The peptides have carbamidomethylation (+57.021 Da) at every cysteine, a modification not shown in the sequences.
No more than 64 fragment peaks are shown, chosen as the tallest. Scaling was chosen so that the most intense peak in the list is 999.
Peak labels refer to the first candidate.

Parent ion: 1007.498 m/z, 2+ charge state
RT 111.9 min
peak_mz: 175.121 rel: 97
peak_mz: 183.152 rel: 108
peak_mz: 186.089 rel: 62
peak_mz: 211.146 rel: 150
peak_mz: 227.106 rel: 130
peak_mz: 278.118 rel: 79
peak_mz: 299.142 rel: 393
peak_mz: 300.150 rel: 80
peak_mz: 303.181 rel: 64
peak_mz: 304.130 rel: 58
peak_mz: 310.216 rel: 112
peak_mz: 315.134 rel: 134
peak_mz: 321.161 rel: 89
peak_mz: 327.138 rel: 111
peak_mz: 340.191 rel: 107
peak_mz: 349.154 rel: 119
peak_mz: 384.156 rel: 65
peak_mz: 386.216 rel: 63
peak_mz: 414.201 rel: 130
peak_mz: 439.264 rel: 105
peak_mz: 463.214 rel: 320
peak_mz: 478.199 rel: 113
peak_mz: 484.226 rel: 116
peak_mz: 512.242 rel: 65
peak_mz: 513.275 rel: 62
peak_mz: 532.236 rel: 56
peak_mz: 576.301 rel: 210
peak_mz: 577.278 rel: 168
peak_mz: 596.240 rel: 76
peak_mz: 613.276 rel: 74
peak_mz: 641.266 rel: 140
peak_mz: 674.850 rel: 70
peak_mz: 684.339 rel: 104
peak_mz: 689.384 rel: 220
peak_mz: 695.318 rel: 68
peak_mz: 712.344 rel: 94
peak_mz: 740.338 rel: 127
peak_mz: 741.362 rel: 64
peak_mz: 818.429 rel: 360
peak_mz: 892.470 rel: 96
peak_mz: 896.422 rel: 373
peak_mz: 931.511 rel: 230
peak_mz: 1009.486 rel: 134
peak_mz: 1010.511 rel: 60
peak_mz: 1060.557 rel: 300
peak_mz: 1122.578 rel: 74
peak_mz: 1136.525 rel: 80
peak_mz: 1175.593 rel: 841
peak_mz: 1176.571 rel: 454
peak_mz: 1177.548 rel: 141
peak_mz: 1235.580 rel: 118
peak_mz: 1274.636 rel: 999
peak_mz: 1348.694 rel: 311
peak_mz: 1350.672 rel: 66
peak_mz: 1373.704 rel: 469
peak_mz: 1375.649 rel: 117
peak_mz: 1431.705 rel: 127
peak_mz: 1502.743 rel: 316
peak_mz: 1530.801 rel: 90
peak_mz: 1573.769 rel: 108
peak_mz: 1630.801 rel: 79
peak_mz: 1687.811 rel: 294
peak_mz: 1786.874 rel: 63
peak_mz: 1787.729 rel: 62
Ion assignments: y(1) 175.121 | int. GGA 186.089 | int. YGG 278.118 | a(2) 299.142 | y(2) 303.181 | int. GGAE 315.134 | b(2) 327.138 | int. YGGA 349.154 | b(3) 384.156 | y(3) 463.214 | y(4) 576.301 | b(6) 641.266 | y(5) 689.384 | b(7) 740.338 | y(6) 818.429 | y(7) 931.511 | y(8) 1060.557 | y(9) 1175.593 | y(10) 1274.636 | y(11) 1373.704 | y(12) 1502.743 | y(13) 1573.769 | y(14) 1630.801 | y(15) 1687.811
ID: YYGGAEVVDEIELLCQR
Confidence in the match: 0.99
Formula: C88H136N22O30S
Explained intensity: 57%
Bond coverage: 15 of 16
Protein: Serine hydroxymethyltransferase, mitochondrial (SHMT2, P34897)
Position in protein: 105-121
Observed mass: 2012.981 Da
Order not fixed by the main ion series: none

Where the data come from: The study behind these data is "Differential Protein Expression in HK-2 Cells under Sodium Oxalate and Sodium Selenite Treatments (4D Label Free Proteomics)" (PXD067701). Source species: Homo sapiens. Sample conditions: strain: HK-2; material: cells; treatment: sodium oxalate. The digestion used trypsin. Spectra were recorded on Q Exactive using HCD fragmentation.